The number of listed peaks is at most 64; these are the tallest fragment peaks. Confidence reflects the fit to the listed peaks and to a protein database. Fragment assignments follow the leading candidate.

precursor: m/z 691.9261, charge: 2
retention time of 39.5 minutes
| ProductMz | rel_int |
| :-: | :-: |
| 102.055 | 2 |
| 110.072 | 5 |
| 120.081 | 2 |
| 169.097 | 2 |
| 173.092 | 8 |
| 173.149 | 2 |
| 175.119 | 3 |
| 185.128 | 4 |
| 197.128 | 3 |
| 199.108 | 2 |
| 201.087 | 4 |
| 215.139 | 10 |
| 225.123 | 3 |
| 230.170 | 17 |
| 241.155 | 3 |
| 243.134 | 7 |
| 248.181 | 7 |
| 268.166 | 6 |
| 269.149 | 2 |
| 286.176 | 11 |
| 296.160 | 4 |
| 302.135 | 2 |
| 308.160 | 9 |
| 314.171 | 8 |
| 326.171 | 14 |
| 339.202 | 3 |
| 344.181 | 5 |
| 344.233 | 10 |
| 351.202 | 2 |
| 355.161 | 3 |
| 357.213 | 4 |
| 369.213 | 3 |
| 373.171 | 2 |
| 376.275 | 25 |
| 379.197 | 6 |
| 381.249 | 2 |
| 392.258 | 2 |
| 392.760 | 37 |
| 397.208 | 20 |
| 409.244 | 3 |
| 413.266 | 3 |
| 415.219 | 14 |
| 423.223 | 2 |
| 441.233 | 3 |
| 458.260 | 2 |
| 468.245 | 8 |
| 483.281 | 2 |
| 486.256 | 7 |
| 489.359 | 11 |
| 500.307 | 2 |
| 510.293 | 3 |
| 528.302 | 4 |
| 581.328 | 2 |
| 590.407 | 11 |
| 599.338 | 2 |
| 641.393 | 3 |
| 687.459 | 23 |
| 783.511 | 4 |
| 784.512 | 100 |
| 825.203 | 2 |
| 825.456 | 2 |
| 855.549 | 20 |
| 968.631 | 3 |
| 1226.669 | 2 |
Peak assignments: y(1) 376.275, y(2) 489.359, y(3) 590.407, y(4) 687.459, y(5) 784.512, y(5)(2+) 392.760, y(6) 855.549, y(7) 968.631, b(2) 243.134, b(3) 344.181, b(4) 415.219, b(5) 528.302, b(6) 599.338, b(2)-H2O 225.123, b(3)-H2O 326.171, b(4)-H2O 397.208, b(5)-H2O 510.293, b(6)-H2O 581.328, a(1) 102.055, a(2) 215.139, a(5) 500.307, internal-AP 169.097, internal-TA 173.092, internal-AL 185.128, internal-PT 199.108, internal-ITA-H2O 268.166, internal-ITA 286.176, internal-PPT 296.160, internal-TALA 357.213, internal-PPTI 409.244, intact tag 230.170
First choice: EITALAPPTIK(+229.16) - 99%
Modified residues: a TMT 6/10/11-plex tag on K11
Monoisotopic mass: 1381.8384 Da
Error: -0.5 ppm
Intensity explained: 76%
Backbone bonds with an ion: 9 of 10
Order taken from the database: E1-I2

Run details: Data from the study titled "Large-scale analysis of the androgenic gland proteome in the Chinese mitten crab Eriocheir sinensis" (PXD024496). Sample origin: Eriocheir sinensis. Sample details: material: androgenic gland. The peptides come from proteins digested with trypsin. Spectra from Q Exactive HF, fragmentation method HCD.